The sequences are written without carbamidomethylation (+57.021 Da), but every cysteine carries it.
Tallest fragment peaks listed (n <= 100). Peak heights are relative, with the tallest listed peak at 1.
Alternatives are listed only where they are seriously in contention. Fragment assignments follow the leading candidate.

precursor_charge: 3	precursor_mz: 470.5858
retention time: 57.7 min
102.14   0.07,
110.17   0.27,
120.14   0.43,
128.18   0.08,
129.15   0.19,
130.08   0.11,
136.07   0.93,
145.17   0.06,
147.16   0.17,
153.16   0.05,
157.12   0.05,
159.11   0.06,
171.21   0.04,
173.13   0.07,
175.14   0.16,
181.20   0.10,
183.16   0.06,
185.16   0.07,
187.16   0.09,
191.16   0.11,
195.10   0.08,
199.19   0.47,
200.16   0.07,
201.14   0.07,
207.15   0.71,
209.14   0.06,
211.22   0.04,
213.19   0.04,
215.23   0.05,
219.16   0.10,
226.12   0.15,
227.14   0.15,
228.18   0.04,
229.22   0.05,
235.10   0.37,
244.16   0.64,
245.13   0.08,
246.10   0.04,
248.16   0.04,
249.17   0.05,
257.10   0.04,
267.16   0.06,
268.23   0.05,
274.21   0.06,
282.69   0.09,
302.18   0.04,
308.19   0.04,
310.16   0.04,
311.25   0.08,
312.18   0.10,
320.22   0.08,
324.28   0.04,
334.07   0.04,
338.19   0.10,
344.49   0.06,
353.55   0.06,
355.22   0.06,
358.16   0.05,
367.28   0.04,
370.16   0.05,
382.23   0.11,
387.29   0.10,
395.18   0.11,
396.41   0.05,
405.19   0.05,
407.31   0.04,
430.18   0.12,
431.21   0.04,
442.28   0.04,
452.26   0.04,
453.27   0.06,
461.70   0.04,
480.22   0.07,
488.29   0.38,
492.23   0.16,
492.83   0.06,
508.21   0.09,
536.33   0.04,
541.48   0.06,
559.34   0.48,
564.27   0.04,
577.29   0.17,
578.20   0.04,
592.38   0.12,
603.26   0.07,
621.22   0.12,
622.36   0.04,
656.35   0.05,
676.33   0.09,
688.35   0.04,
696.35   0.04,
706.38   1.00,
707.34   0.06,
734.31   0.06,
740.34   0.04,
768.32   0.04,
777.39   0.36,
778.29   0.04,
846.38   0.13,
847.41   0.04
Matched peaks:
110.17,H immonium
120.14,F immonium
129.15,y1-H2O
147.16,y1
187.16,y3++
199.19,a2
209.14,b2-H2O
226.12,y2-H2O
227.14,b2
244.16,y2
282.69,b5++
355.22,y3-H2O
395.18,y7++
430.18,y4
431.21,y4 M+1
492.23,y9++
564.27,b5
577.29,y5
578.20,y5 M+1
592.38,y11++
621.22,b6
622.36,b6 M+1
676.33,y6
734.31,b7
846.38,y8
847.41,y8 M+1
Top hit: [Acetyl]-ALAEHGIVFGEPK, 0.80
Precursor neutral mass: 1408.736 Da

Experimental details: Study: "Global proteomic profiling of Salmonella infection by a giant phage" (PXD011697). The analysed material came from Salmonella phage SPN3US. Experimental condition: material: cells; medium: M9CA medium with glucose. The digesting enzyme was trypsin. Mass spectrometer used: Orbitrap Fusion Lumos. MS2 resolution: low (0.5 m/z tolerance).